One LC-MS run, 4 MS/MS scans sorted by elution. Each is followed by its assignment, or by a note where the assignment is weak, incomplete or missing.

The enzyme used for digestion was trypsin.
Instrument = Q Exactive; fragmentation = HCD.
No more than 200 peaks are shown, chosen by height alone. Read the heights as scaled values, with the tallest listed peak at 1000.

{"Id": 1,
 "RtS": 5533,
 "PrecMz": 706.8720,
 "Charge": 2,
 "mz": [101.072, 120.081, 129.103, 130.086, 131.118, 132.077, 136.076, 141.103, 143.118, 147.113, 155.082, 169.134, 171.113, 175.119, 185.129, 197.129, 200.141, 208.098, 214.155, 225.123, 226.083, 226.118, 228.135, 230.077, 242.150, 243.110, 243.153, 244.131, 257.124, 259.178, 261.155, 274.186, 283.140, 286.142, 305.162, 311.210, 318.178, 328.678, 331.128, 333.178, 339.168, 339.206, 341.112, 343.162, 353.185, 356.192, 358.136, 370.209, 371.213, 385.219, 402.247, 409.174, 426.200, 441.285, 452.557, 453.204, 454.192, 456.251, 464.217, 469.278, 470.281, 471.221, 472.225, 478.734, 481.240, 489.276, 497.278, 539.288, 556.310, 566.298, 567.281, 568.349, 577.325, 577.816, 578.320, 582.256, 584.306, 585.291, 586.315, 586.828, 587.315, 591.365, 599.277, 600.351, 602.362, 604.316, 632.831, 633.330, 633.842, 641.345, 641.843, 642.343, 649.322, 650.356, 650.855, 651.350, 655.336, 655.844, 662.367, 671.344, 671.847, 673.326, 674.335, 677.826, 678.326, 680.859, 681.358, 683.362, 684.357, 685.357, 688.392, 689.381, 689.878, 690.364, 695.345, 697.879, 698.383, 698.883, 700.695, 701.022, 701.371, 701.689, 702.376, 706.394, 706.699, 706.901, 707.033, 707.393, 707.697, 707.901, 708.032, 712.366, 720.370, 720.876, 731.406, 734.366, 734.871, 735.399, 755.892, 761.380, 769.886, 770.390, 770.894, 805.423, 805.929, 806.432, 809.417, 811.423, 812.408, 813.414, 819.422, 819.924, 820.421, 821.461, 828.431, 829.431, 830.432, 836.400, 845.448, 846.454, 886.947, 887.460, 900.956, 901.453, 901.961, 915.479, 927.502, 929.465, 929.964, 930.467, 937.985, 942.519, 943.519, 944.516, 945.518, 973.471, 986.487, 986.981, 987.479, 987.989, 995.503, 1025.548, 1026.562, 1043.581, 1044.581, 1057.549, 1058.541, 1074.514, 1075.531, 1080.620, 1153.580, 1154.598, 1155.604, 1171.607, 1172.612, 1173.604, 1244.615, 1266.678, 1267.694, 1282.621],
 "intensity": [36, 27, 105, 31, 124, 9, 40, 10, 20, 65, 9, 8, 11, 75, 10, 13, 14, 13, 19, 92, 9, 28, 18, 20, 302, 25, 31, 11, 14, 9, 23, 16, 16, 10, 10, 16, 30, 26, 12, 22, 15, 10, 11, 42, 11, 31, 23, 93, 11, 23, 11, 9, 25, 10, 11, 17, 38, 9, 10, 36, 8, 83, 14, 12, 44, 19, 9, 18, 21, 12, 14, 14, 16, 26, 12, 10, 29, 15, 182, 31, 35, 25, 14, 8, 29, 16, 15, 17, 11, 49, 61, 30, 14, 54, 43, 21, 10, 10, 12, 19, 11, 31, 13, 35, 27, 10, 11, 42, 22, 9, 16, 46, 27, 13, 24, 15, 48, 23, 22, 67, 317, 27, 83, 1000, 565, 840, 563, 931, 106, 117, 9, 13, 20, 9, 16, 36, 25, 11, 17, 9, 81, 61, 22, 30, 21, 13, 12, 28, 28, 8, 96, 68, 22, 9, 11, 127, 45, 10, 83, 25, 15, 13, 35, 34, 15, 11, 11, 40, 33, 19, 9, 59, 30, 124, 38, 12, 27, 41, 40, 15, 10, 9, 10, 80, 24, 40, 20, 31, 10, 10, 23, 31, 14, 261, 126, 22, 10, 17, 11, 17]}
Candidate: LQNDIQPW(+15.99)QVR, 75%
Peak assignments: Q immonium (101.072), y1 (175.119), a2 (214.155), b2-NH3 (225.123), b2 (242.150), b2 isotope (243.153), y2 (274.186), b3-NH3 (339.168), int(IQP) (339.206), int(NDI) (343.162), b3 (356.192), int(QND) (358.136), y3-NH3 (385.219), y3 (402.247), b4-H2O (453.204), b4-NH3 (454.192), b4 (471.221), b4 isotope (472.225), a5 (556.310), b5-H2O (566.298), b5-NH3 (567.281), b5 (584.306), y4 (604.316), y5-NH3 (684.357), y5-NH3 isotope (685.357), b6-NH3 (695.345), y5 (701.371), y5 isotope (702.376), b6 (712.366), b7 (809.417), y6-NH3 (812.408), y6-NH3 isotope (813.414), y6 (829.431), y6 isotope (830.432), y7 (942.519), y7 isotope (943.519), y8 (1057.549), y9-H2O (1153.580), y9 (1171.607), y9 isotope (1172.612), y10-NH3 (1282.621)

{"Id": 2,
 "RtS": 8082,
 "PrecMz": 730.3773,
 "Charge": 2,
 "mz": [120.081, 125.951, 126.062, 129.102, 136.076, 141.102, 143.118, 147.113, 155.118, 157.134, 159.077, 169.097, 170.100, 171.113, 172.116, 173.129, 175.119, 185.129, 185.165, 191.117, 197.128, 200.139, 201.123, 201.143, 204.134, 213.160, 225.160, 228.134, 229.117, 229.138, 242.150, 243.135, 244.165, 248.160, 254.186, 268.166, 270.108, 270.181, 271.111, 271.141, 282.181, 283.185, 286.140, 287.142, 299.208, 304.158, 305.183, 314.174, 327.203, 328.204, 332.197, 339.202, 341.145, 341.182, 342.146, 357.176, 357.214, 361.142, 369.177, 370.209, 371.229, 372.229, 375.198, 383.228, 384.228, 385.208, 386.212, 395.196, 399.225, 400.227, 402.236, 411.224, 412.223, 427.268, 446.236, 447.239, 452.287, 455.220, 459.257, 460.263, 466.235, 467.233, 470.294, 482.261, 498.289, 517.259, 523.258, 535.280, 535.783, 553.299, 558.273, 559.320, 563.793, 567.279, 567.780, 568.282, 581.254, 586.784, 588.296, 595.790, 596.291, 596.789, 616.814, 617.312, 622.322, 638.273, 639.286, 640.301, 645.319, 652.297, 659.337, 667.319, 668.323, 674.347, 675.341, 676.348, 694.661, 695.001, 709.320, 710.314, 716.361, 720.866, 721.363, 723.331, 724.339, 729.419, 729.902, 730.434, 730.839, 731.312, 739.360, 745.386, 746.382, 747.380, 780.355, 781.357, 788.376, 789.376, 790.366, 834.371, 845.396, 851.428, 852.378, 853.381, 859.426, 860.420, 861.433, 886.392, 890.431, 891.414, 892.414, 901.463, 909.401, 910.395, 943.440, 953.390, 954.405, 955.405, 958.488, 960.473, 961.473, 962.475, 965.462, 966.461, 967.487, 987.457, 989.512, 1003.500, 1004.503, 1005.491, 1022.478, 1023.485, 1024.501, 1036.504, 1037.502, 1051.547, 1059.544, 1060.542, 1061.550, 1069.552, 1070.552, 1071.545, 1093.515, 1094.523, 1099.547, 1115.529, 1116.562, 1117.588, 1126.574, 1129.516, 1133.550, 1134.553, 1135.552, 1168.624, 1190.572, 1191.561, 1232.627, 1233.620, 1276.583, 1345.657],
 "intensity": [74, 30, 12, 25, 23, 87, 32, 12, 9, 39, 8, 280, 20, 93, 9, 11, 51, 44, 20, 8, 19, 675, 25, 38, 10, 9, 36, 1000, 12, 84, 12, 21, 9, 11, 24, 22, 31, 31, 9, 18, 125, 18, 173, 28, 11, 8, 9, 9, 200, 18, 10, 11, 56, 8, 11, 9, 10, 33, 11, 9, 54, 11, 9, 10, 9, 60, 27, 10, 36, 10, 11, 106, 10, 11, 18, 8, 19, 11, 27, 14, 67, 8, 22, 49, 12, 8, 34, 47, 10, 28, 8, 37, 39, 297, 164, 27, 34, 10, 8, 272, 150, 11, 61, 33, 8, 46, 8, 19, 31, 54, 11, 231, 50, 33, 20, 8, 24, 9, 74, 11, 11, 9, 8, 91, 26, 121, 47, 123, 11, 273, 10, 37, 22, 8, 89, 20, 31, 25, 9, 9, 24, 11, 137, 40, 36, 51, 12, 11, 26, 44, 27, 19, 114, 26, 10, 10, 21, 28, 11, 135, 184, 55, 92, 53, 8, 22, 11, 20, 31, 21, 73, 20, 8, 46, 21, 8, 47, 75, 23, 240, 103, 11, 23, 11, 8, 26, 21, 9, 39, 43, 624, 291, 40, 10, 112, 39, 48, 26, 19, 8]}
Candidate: (+57.02)-GLVPAIEAADAM(+15.99)TK, 40%
Peak assignments: y1-H2O (129.102), int(PA-CO) (141.102), y1 (147.113), int(AI-CO) (157.134), int(PA) (169.097), int(PA) isotope (170.100), int(AI) (185.129), int(LV-CO) (185.165), int(VP) (197.128), a2 (200.139), a2 isotope (201.143), int(LV) (213.160), b2 (228.134), b2 isotope (229.138), int(IE) (243.135), y2 (248.160), int(VPA) (268.166), int(PAI) (282.181), int(PAI) isotope (283.185), a3 (299.208), b3 (327.203), b3 isotope (328.204), int(AIEA) (385.208), int(AIEA) isotope (386.212), y3 (395.196), y4-CH4SO (402.236), int(PAIE) (411.224), y4 (466.235), int(PAIEA) (482.261), y5-CH4SO (517.259), y11-CH4SO^2 (535.280), y11-CH4SO^2 isotope (535.783), int(PAIEAA) (553.299), y11-H2O^2 (558.273), y11^2 (567.279), y11^2 isotope (567.780), y11^2 2nd isotope (568.282), y5 (581.254), y6-CH4SO (588.296), y12^2 (616.814), y12^2 isotope (617.312), y6 (652.297), y7-CH4SO (659.337), y7 (723.331), y7 isotope (724.339), y8-CH4SO (788.376), y8-CH4SO isotope (789.376), y8-H2O (834.371), y8 (852.378), y8 isotope (853.381), y9-CH4SO (901.463), y9 (965.462), y9 isotope (966.461), y10 (1036.504), y10 isotope (1037.502), y11-CH4SO (1069.552), y11-CH4SO isotope (1070.552), y11 (1133.550), y11 isotope (1134.553), y11 2nd isotope (1135.552), y12-CH4SO (1168.624), y12 (1232.627), y12 isotope (1233.620)

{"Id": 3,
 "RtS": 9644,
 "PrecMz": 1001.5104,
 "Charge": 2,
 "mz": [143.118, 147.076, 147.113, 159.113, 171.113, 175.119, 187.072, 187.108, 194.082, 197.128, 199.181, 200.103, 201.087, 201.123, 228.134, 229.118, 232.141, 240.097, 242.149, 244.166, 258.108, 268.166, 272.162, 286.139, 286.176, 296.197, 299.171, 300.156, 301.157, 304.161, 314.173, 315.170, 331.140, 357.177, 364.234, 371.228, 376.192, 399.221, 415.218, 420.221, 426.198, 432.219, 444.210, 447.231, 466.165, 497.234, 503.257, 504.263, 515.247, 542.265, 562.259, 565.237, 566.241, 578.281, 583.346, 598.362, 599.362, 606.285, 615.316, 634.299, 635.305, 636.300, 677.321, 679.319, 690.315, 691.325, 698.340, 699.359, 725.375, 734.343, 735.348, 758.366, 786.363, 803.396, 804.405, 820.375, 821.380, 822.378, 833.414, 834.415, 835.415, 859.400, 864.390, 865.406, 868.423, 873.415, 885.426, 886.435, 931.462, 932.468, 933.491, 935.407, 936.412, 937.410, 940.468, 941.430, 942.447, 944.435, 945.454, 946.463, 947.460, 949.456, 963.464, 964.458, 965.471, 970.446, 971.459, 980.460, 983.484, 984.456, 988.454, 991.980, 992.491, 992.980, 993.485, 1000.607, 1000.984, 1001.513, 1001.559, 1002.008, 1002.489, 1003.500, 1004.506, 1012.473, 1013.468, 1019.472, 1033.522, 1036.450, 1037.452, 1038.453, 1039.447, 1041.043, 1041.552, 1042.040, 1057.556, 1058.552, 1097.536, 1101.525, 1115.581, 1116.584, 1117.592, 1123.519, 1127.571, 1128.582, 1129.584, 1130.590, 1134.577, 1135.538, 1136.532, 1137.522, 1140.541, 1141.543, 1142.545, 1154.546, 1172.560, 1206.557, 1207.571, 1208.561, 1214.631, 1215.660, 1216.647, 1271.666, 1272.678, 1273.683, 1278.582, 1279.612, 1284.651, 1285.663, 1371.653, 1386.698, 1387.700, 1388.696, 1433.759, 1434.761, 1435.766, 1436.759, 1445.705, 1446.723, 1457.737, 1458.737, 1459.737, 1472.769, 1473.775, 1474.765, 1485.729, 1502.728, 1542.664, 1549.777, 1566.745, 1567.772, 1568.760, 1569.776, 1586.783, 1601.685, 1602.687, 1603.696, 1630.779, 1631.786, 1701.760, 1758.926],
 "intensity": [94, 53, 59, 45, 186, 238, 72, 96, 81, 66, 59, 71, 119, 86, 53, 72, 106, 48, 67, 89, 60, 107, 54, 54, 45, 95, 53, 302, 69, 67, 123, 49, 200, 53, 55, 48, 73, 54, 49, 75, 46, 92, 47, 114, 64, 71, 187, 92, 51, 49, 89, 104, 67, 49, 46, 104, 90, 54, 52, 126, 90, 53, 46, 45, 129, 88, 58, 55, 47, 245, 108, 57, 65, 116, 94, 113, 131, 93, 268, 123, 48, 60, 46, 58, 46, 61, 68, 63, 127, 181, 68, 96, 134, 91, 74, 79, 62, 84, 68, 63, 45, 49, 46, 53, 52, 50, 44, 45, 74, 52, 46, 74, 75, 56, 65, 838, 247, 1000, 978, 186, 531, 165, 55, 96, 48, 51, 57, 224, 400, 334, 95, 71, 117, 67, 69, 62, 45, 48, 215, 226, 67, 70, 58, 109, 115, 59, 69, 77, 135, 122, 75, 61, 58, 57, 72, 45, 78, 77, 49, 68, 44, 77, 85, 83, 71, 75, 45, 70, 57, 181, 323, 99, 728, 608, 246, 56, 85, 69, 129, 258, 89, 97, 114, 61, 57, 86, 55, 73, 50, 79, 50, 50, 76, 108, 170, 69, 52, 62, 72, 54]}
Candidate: VSVEQAN(+0.98)GVLAQIQDAGSGR via the M+2 peak, 90%
Modifications: deamidation on N7
Order not fixed by the main ion series: V1-S2, L10-A11, G17-S18
Peak assignments: a2 (159.113), y1 (175.119), b2 (187.108), y2 (232.141), b3-H2O (268.166), b3 (286.176), y4 (376.192), b4 (415.218), y5 (447.231), y6 (562.259), y7 (690.315), a8 (758.366), b8 (786.363), y8 (803.396), y8 isotope (804.405), b9 (885.426), b9 isotope (886.435), y9 (931.462), y9 isotope (932.468), y19-NH3^2 (942.447), y11 (1115.581), y11 isotope (1116.584), y11 2nd isotope (1117.592), y13 (1271.666), y13 isotope (1272.678), y13 2nd isotope (1273.683), y14 (1386.698), y14 isotope (1387.700), y14 2nd isotope (1388.696), y15 (1457.737), y15 isotope (1458.737), y15 2nd isotope (1459.737), y16-H2O (1567.772)

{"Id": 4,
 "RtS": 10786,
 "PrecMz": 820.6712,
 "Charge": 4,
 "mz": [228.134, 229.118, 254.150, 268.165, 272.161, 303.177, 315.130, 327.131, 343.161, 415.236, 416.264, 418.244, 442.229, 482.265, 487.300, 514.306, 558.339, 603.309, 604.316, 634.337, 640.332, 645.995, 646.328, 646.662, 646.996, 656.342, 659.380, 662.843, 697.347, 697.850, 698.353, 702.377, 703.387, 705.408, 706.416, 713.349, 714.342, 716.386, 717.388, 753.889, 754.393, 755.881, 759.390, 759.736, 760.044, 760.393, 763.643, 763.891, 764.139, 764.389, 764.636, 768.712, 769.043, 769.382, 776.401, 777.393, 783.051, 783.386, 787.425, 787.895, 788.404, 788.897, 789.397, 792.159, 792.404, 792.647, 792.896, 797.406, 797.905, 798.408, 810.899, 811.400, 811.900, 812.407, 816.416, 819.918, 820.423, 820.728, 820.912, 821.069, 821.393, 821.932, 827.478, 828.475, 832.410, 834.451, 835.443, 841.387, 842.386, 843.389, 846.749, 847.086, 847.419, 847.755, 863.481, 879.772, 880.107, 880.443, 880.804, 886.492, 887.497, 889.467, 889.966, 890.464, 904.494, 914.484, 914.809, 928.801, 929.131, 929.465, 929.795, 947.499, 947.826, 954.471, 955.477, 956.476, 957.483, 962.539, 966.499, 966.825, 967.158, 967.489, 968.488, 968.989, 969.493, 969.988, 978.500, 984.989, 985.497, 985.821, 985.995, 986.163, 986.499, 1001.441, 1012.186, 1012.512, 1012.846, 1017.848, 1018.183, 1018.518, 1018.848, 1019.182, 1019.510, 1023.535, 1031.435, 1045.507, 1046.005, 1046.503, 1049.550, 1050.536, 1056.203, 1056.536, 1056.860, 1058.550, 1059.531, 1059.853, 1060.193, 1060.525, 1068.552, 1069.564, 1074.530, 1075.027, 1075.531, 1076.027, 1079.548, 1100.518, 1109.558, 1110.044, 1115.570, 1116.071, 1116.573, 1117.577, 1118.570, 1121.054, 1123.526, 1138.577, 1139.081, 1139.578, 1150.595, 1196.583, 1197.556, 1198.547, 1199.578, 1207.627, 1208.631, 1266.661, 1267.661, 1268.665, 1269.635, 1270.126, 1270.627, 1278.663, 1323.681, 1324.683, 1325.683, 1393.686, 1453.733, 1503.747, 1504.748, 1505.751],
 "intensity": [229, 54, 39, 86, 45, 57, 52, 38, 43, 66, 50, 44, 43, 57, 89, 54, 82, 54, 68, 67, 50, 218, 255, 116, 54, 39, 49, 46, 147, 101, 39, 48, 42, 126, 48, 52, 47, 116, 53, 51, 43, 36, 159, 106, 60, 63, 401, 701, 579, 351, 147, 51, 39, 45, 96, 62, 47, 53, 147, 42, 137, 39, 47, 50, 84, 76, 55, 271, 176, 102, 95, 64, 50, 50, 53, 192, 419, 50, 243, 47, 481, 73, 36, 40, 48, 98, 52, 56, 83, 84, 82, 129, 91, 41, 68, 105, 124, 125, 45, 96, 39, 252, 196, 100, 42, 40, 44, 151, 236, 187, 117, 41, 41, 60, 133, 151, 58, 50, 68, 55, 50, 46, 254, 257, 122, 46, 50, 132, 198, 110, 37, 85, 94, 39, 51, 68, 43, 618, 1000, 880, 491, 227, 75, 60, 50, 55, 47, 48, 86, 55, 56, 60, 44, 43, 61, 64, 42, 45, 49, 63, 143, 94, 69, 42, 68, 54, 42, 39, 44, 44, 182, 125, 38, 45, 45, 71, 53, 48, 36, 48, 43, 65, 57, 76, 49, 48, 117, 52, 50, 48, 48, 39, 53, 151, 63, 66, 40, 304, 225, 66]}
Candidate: INPGLFVFDKPDPNRQEFSDKEFAAIGAR via the M+1 peak, 75%; IN(+0.98)PGLFVFDKPDPNRQEFSDKEFAAIGAR, 20%
A deamidated peptide is hard to tell from a heavier isotope of the unmodified one.
Peak assignments (best match): b2 (228.134), int(PGL) (268.165), y3 (303.177), int(DPN) (327.131), int(PGLF) (415.236), y4 (416.264), y5 (487.300), int(PGLFV) (514.306), y6 (558.339), y17^3 (645.995), y17^3 isotope (646.328), y17^3 2nd isotope (646.662), y17^3 3rd isotope (646.996), y12^2 (656.342), y7 (705.408), y7 isotope (706.416), y20^3 (759.390), y27^4 (763.643), y27^4 isotope (763.891), y27^4 2nd isotope (764.139), y27^4 3rd isotope (764.389), parent^4 (820.423), y8 (834.451), y22^3 (846.749), y22^3 isotope (847.086), y22^3 2nd isotope (847.419), y22^3 3rd isotope (847.755), y23^3 (879.772), y23^3 isotope (880.107), y23^3 2nd isotope (880.443), y24^3 (928.801), y24^3 isotope (929.131), y24^3 2nd isotope (929.465), y24^3 3rd isotope (929.795), y9 (962.539), y25^3 (966.499), y17^2 (968.488), y17^2 isotope (968.989), y17^2 2nd isotope (969.493), y17^2 3rd isotope (969.988), y26^3 (985.497), y27^3 (1017.848), y27^3 isotope (1018.183), y27^3 2nd isotope (1018.518), y27^3 3rd isotope (1018.848), y19^2 (1074.530), y19^2 isotope (1075.027), y19^2 2nd isotope (1075.531), y19^2 3rd isotope (1076.027), y20^2 (1138.577), y20^2 isotope (1139.081), y20^2 2nd isotope (1139.578), y22^2 (1269.635), y22^2 isotope (1270.126), y22^2 2nd isotope (1270.627)